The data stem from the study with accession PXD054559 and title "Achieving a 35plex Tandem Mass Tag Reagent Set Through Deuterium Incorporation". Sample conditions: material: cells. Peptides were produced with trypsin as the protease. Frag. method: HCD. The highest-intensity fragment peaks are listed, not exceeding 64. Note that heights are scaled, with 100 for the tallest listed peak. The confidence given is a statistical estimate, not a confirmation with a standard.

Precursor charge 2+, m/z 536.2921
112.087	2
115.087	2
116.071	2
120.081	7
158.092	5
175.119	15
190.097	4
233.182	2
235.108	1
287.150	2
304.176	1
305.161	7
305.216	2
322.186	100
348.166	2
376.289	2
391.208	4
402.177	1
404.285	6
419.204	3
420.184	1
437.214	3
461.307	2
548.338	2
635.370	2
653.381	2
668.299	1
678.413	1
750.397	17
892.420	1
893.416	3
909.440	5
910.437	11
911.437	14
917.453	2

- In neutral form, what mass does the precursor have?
  M = (m/z − 1.00728) × 2 = 1070.570 Da.

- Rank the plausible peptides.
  {"(+304.21)-VGSSN(+0.98)FR": "99%"}

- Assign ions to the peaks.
  y2 (322.186), b5 (750.397), y1 (175.119), y2-NH3 (305.161), imm. F (120.081), b1 (404.285), y1-NH3 (158.092), y3-H2O (419.204), y3 (437.214), b3 (548.338), a1 (376.289), intact tag (305.216), b4 (635.370), b2 (461.307), imm. R-NH3 (112.087), y2-H2O (304.176), y6 (668.299), y3-NH3 (420.184)